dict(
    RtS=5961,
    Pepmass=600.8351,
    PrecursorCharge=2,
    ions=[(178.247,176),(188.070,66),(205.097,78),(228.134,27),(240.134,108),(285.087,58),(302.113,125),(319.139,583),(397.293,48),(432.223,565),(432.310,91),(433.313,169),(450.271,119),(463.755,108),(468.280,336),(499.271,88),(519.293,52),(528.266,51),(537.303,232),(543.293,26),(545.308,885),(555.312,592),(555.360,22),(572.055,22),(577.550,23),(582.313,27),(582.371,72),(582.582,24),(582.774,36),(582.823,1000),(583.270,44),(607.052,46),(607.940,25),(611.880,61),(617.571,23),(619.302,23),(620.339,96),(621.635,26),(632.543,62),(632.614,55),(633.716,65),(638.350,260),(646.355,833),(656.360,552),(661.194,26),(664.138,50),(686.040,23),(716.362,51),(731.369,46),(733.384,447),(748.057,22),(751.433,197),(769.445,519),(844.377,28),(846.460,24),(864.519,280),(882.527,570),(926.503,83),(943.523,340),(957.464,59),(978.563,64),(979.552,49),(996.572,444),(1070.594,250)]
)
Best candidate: VSAPLSTIINW
Match confidence: firm
Molecular formula: C56H89N13O16
Precursor error: +0.5 ppm
Bond coverage: 7 of 10
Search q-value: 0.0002
Fragment ions: {"205.097": "y1", "228.134": "int IN", "240.134": "b3-H2O", "302.113": "y2-NH3", "319.139": "y2", "432.223": "y3", "450.271": "b5-H2O", "468.280": "b5", "537.303": "b6-H2O", "545.308": "y4", "555.312": "b6", "638.350": "b7-H2O", "646.355": "y5", "656.360": "b7", "716.362": "y6-NH3", "733.384": "y6", "751.433": "b8-H2O", "769.445": "b8", "864.519": "b9-H2O", "882.527": "b9", "926.503": "y8-NH3", "943.523": "y8", "978.563": "b10-H2O", "979.552": "b10-NH3", "996.572": "b10"}

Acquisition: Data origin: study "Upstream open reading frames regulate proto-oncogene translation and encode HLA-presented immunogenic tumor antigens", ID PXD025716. Taxon: Homo sapiens. Recorded for this sample: material: CD34-enriched hematopoietic progenitor cells from mobilized blood; clinical group: benign (no hematological malignancy); extract: HLA class I peptides (W6/32 immunoaffinity); method: nano-LC-MS/MS, Orbitrap Fusion Lumos, CID, positive. Digestion: none; peptides measured without protease treatment. Spectra were acquired by CID fragmentation.